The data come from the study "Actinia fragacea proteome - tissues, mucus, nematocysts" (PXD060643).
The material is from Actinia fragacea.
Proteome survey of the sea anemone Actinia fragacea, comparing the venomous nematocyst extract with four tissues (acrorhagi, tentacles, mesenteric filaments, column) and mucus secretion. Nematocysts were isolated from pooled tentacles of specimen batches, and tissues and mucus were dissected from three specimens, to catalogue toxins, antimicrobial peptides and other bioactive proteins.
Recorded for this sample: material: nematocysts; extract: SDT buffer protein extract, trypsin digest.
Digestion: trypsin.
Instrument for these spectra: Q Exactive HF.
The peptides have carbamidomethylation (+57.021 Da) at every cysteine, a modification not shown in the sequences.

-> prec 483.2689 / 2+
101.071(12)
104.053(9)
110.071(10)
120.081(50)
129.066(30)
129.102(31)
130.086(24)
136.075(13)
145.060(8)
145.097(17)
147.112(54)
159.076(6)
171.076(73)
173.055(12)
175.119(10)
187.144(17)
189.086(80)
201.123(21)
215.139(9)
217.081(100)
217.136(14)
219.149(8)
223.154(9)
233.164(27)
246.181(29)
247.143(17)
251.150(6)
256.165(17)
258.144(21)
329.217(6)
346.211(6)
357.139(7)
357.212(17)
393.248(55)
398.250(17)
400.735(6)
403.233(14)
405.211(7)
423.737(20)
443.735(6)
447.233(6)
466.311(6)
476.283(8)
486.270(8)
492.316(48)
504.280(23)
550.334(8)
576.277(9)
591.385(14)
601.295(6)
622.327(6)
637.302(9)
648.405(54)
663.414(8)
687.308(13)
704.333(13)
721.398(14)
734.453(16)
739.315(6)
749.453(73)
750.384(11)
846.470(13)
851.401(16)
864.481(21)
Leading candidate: TDTGVVFVK [99%]
Chemical formula: C44H72N10O14 | Precursor error: +0.3 ppm | Share of listed intensity explained: 60% | Cleavages seen: 8 of 8 | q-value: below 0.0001 | Observed mass: 964.523 Da
Marked peaks: b2 at 217.08, a2 at 189.09, y7 at 749.45, y3 at 393.25, y1 at 147.11, y6 at 648.41, immonium F at 120.08, y4 at 492.32, y1-H2O at 129.10, y2 at 246.18, y1-NH3 at 130.09, internal-TGV at 258.14, y8 at 864.48, y8-H2O++ at 423.74, internal-VF at 247.14, internal-GVV at 256.17, internal-TGVV at 357.21, internal-GVVF at 403.23, y5 at 591.39, y8-H2O at 846.47, internal-VF-CO at 219.15, b4-H2O at 357.14, internal-TG at 159.08, internal-VVF at 346.21